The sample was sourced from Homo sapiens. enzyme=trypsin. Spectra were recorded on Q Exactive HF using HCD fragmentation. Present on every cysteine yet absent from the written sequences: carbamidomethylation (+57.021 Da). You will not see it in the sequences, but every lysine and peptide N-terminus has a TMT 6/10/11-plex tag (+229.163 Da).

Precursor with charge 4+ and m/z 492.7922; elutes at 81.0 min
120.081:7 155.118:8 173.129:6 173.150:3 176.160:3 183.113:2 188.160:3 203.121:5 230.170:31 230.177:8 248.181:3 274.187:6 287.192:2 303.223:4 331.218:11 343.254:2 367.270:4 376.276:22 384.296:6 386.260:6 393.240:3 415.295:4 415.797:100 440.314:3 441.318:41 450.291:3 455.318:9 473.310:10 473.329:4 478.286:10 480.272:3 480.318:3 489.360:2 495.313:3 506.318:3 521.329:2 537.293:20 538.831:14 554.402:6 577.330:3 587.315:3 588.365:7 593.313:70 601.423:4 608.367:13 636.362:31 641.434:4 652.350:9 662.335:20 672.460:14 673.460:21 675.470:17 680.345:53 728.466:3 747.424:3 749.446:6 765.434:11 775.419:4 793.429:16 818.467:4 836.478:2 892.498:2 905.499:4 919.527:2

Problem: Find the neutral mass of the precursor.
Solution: 1967.140 Da, where the mass equals 4 times (m/z − 1.00728).

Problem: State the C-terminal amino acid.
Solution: Lysine, written K.

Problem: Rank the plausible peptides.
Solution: TFDSIVMDPKK, confident, 99%

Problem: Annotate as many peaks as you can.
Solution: 376.28 (y1 +K) | 367.27 (y2^2 +K) | 415.80 (y3^2 +P) | 473.31 (y4^2 +D) | 538.83 (y5^2 +M) | 588.37 (y6^2 +V) | 331.22 (b1 +T) | 478.29 (b2 +F) | 593.31 (b3 +D) | 680.35 (b4 +S) | 793.43 (b5 +I) | 892.50 (b6 +V) | 662.34 (b4-H2O) | 775.42 (b5-H2O) | 303.22 (a1) | 450.29 (a2) | 652.35 (a4) | 765.43 (a5) | 455.32 (PK internal) | 120.08 (imm F) | 230.17 (cleaved tag)

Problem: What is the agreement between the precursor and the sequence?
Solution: The calculated m/z equals 492.7915; accordingly, the error equals +1.4 ppm.

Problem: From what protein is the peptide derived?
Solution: Protein disulfide-isomerase A4 (PDIA4, P13667), residues 534 to 544.

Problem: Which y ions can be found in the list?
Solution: y1, y2, y3, y4, y5 and y6.